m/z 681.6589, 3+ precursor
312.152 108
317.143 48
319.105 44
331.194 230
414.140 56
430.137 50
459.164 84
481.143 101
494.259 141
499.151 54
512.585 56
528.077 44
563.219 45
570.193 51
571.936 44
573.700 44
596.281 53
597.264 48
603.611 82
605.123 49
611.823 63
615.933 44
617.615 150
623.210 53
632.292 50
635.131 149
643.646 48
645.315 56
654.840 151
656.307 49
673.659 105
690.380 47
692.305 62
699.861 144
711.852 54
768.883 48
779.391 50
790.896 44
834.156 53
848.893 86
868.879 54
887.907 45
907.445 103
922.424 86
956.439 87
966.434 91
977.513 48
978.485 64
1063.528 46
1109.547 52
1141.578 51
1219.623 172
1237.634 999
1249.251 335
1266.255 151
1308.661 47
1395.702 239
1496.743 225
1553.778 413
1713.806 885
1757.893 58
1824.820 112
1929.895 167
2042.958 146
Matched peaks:
* 331.19 = y3
* 494.26 = y4
* 690.38 = y6
* 977.51 = y8
* 1237.63 = y10
* 1308.66 = y11
* 654.84 = y11^2+
* 1395.70 = y12
* 1496.74 = y13
* 1553.78 = y14
* 1713.81 = y15
* 571.94 = y15^3+
* 1929.90 = y17
* 1219.62 = y10-18
* 768.88 = y14-17^2+
* 848.89 = y15-17^2+
* 1824.82 = y16-18
* 956.44 = y17-18^2+
* 312.15 = b3-18
* 2042.96 = parent
* 317.14 = int(GTSA)
* 319.11 = int(C[Carbamidomethyl]GT)
* 645.32 = int(PYMRP)
Sequence: LSEC[Carbamidomethyl]GTSAPYMRPVYPSK, probability 99%
Molecular formula: C89H139N23O28S2
Calculated mass: 2041.9601 Da
Precursor error: -2.6 ppm
Bond coverage: 11 of 17
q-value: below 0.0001
Observed mass: 2041.955 Da
Residues whose order the peaks leave open: S2-E3, P9-Y10, M11-R12, P13-V14, P16-K18

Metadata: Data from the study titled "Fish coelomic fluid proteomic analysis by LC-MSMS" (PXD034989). The study characterises the proteome of rainbow trout coelomic fluid and looks for proteins that explain why salmonid eggs stay viable after ovulation. Coelomic fluid from three salmonid species was compared with ovarian fluid from non-salmonid fishes. Rainbow trout coelomic fluid was also fractionated by gel filtration and anion exchange, and the fractions that preserved egg viability were analysed. Proteins were subjected to digestion with trypsin. The measurements were made on timsTOF Pro.